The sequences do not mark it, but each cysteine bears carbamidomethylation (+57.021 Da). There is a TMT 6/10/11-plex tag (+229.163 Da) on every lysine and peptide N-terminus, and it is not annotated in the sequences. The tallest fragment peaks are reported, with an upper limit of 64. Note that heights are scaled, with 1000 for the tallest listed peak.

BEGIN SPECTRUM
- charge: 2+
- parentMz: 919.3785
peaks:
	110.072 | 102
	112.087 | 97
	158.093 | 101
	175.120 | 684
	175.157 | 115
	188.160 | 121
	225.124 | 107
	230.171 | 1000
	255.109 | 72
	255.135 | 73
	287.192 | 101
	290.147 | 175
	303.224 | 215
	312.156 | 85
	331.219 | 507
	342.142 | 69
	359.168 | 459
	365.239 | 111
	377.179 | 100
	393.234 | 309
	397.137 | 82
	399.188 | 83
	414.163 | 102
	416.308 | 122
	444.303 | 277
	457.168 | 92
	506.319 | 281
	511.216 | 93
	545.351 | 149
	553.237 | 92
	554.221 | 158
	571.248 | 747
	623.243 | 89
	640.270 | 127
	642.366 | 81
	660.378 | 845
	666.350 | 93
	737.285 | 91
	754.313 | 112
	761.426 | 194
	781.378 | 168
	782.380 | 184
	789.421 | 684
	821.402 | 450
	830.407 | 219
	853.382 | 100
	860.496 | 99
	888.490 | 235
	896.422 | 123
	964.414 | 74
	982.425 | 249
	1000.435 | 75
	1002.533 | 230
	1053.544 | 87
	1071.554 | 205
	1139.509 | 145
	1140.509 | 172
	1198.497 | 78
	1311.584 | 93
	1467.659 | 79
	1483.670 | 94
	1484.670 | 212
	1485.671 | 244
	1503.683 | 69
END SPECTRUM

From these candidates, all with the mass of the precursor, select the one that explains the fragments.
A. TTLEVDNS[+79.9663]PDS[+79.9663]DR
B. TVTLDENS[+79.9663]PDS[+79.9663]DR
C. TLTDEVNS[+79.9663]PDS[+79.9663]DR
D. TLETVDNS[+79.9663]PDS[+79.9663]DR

Candidate C: TLTDEVNS[+79.9663]PDS[+79.9663]DR.

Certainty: 0.99
Fragment assignments: tag ion = 230.171, b4 = 660.378, y5-H3PO4 = 571.248, y1 = 175.120, b5 = 789.421, b1 = 331.219, y3-H3PO4 = 359.168, b2 = 444.303, b6 = 888.490, b7 = 1002.533, a1 = 303.224, b8-H3PO4 = 1071.554, a5 = 761.426, y2 = 290.147, b3 = 545.351, a2 = 416.308, y1-NH3 = 158.093, a6 = 860.496, R-NH3 immonium = 112.087, b4-H2O = 642.366